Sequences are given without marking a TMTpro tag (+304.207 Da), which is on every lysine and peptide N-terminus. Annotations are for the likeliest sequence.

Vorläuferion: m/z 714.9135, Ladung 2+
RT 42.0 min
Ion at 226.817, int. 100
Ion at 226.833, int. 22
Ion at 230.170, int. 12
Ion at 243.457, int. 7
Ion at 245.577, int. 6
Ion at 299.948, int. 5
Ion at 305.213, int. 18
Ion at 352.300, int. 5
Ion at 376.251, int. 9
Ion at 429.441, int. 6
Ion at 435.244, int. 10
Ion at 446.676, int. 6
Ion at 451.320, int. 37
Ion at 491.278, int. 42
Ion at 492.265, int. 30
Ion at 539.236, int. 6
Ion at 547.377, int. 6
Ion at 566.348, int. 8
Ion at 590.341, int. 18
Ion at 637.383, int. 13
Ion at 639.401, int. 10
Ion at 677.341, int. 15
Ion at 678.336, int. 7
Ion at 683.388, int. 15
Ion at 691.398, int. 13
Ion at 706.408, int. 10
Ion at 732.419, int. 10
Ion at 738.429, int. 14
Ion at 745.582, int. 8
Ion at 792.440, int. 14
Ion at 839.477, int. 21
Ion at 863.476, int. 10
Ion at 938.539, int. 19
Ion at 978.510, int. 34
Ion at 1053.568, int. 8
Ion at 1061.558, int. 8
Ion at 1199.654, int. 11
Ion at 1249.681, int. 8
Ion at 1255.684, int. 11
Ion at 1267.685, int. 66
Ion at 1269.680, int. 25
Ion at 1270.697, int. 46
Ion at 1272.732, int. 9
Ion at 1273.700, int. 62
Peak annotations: 451.32 -> y1 +K; 566.35 -> y2 +D; 637.38 -> y3 +A; 738.43 -> y4 +T; 839.48 -> y5 +T; 938.54 -> y6 +V; 1053.57 -> y7 +D; 376.25 -> b1 +A; 491.28 -> b2 +D; 590.34 -> b3 +V; 691.40 -> b4 +T; 792.44 -> b5 +T; 863.48 -> b6 +A; 978.51 -> b7 +D; 706.41 -> precursor-NH3++; 305.21 -> tag ion
Top hit: ADVTTADK
Probability: 0.99
Modifications: only the fixed ones | Calculated monoisotopic mass: 1427.8117 Da | Mass error: +0.5 ppm | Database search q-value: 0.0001 | Residues whose order the peaks leave open: none

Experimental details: The peptides come from proteins digested with trypsin. The measurements were made on Orbitrap Fusion Lumos.